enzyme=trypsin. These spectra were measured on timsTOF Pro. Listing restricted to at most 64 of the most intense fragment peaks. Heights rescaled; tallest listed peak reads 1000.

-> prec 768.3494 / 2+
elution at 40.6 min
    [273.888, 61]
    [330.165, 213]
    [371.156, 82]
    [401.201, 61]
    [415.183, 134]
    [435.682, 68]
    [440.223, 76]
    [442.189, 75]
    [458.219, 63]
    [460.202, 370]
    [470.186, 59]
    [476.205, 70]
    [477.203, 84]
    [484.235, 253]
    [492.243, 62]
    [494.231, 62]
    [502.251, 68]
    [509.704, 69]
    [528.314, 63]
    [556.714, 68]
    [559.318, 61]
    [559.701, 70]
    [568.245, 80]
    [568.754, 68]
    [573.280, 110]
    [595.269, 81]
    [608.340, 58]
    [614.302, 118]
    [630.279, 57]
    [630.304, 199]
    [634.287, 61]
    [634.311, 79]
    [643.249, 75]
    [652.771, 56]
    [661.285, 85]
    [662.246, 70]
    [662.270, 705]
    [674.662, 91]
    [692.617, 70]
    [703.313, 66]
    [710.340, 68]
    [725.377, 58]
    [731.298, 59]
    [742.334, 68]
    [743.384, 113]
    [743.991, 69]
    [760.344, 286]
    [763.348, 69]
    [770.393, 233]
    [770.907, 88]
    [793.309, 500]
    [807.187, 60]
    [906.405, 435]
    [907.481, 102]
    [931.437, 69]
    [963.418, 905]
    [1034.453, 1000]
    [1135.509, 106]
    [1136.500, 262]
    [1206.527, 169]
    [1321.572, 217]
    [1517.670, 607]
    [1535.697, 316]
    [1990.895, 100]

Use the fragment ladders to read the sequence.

Converting the precursor at m/z 768.3494 (2+) to neutral mass gives 1534.684 Da.

y series, C-terminal end first, starting from the mass of water plus a proton (19.018):
y(n) 476.205: +457.187 = an open gap
y(n) 662.270: +186.065 = possibly W, or A + D, or E + G
y(n) 793.309: +131.039 = M
y(n) 906.405: +113.096 = L/I
y(n) 963.418: +57.013 = G
y(n) 1034.453: +71.035 = A
y(n) 1135.509: +101.056 = T
y(n) 1206.527: +71.018 = A
y(n) 1321.572: +115.045 = D
Going from the last y ion to the whole peptide (MH+): 214.12 = possibly L/I + T

b ladder, starting at 1.007 for a proton, read from the N-terminus:
b(n) 330.165: +329.158 = an open gap
b(n) 401.201: +71.036 = A
b(n) 502.251: +101.050 = T
b(n) 573.280: +71.029 = A
b(n) 630.304: +57.024 = G
b(n) 743.384: +113.080 = L/I
b(n) 931.437: +188.053 = possibly G + M

The complement of y 662.270 lies 57.01 from b 931.437: G
The complement of y 476.205 lies 129.06 from b 931.437: E

Putting the steps together: [214.12 Da]DATAGLMGE[457.187 Da]. This is not a full sequence. I and L are not distinguished.

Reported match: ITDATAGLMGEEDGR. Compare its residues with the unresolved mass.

- IT: calculated 214.132, observed 214.12
- EDGR: calculated 457.192, observed 457.187
The whole peptide comes to 1534.693 Da, against 1534.684 measured.

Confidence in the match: 99%
Peaks accounted for: [(476.205, "y4"), (662.270, "y6"), (793.309, "y7"), (906.405, "y8"), (963.418, "y9"), (1034.453, "y10"), (1135.509, "y11"), (568.245, "y11++"), (1206.527, "y12"), (1321.572, "y13"), (661.285, "y13++"), (330.165, "b3"), (401.201, "b4"), (502.251, "b5"), (573.280, "b6"), (630.304, "b7"), (743.384, "b8"), (931.437, "b10"), (595.269, "y12-NH3++"), (652.771, "y13-NH3++"), (484.235, "b5-H2O"), (725.377, "b8-H2O"), (1535.697, "precursor")]